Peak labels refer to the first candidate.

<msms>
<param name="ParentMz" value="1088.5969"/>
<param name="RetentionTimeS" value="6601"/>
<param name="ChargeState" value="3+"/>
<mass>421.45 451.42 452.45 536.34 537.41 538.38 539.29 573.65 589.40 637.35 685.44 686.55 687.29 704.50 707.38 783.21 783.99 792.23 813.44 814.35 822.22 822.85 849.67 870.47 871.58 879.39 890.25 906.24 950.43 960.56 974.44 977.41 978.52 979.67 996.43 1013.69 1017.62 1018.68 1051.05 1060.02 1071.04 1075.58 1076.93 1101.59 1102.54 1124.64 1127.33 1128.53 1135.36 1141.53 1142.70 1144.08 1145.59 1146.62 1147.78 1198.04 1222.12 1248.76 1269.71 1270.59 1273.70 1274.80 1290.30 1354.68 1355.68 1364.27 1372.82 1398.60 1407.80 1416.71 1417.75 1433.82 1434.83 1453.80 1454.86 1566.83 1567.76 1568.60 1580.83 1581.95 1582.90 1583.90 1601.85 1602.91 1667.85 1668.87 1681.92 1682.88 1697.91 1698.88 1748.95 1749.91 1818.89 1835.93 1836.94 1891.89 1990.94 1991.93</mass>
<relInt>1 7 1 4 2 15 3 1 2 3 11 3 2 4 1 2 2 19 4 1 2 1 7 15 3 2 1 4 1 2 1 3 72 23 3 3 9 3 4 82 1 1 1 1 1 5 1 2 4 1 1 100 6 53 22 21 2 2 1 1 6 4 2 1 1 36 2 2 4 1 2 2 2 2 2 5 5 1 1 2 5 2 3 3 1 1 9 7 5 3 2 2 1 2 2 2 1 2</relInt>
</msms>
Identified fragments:
y1: 451.42
y2: 538.38
y3: 685.44
y4: 813.44
y5: 870.47
y6: 1017.62
y7: 1145.59
y8: 1273.70
y8^2+: 637.35
y11: 1582.90
y11^2+: 792.23
y12: 1697.91
y12^2+: 849.67
y13^2+: 906.24
y18^2+: 1144.08
b6: 879.39
b7: 978.52
b9: 1146.62
b12: 1453.80
b13: 1566.83
b14: 1681.92
b20^2+: 1198.04
b22^2+: 1290.30
b7-18: 960.56
b18^2+ or y16^2+: 1060.02
y1 isotope: 452.45
y2 isotope: 539.29
y3 isotope: 686.55
y4 isotope: 814.35
y5 isotope: 871.58
b7 isotope: 979.67
y6 isotope: 1018.68
b9 isotope: 1147.78
y8 isotope: 1274.80
b12 isotope: 1454.86
b13 isotope: 1567.76
y11 isotope: 1583.90
b14 isotope: 1682.88
y12 isotope: 1698.88
Matches:
1. (+304.21)-TTAEDGVPAPPLLDPIVQQFGQFSK(+304.21)	near certain
Modifications: a TMTpro tag on the N-terminus and a TMTpro tag on K25; Elemental formula: C137[13C]14H237N31[15N]4O44; Bond coverage: 14 of 24; Protein: Death-inducer obliterator 1 (DIDO1, Q9BTC0); Residues: 1348-1372; Protein's organism: Homo sapiens; Order not fixed by the main ion series: T1-G6, P8-A9, P10-L12, P15-V17

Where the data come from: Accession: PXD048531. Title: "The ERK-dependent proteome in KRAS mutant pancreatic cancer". The sample comes from Homo sapiens. Conditions of this sample: material: cultured cells; health: pancreatic ductal adenocarcinoma (KRAS mutant); extract: total peptides (global proteome); multiplexed conditions: SCH772984 1 uM vs vehicle (DMSO), 1 h and 24 h; fraction: 16. Digestion of the proteins employed trypsin. Instrument used: Orbitrap Fusion Lumos. Fragmentation used: CID. Low-resolution MS/MS; allow 0.5 m/z on fragment masses.